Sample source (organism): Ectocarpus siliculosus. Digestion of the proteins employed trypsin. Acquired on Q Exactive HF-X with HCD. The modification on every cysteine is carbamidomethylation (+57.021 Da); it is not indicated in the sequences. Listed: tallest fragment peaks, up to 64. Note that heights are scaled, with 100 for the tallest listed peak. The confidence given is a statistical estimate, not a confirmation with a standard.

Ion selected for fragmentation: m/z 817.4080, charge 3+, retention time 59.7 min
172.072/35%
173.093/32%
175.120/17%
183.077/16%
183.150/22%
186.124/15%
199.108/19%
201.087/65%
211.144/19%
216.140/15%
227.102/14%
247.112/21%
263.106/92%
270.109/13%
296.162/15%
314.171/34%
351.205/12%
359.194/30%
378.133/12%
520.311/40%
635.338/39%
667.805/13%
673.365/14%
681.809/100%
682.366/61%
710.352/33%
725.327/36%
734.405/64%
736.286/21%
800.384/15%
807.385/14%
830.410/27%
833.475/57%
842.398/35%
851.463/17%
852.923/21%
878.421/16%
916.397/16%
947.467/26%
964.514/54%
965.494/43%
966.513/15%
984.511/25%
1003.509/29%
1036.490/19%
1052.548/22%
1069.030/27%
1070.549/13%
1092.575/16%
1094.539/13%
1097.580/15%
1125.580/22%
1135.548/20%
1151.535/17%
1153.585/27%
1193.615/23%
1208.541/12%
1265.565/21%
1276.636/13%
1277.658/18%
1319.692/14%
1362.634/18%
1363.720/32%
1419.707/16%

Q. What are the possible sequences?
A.
1. EALMTTVHAMTATQMVVDGTSKK, very strong, 99%

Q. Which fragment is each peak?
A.
a2+	173.093
b2-H2O+	183.077
b2+	201.087
b3-H2O+	296.162
b3+	314.171
y7-NH3++	359.194
y5+	520.311
y6+	635.338
y7+	734.405
y8+	833.475
y16++	852.923
y9+	964.514
y19++	1003.509
b20-NH3++	1036.490
y20++	1069.030
y10+	1092.575
y21++	1125.580
y11+	1193.615

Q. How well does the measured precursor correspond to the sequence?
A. By calculation the m/z is 817.4078, which means an error of +0.3 ppm.

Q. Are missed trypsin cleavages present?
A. Number missed: 1, directly after K22.

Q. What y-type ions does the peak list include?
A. y5, y6, y7, y8, y9, y10, y11, y16, y19, y20 and y21.

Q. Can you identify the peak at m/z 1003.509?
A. m/z 1003.509 is identified as y19++, representing the last 19 residues (TTVHAMTATQMVVDGTSKK), charge 2+.